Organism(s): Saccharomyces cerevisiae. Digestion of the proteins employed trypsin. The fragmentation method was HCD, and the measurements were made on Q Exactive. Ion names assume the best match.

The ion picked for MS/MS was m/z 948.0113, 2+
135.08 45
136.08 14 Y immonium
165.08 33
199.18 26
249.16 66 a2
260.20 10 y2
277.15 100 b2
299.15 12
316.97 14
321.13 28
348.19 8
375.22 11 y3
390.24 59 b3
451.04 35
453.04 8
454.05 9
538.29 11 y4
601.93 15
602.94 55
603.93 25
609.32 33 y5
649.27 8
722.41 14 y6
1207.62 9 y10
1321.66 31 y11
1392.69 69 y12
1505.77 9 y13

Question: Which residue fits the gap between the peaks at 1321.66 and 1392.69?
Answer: The two peaks differ by 71.03; this matches alanine (A), residue mass 71.04.

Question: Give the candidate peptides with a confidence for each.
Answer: YLLIANNEELIAYDLK (confident)

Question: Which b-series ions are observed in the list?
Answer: b2 and b3.

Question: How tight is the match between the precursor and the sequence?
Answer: The calculated value is m/z 948.0117, and the resulting error is -0.4 ppm.

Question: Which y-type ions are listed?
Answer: y2, y3, y4, y5, y6, y10, y11, y12 and y13.

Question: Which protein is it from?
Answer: U3 small nucleolar RNA-associated protein 9 (UTP9, P38882), residues 228 to 243.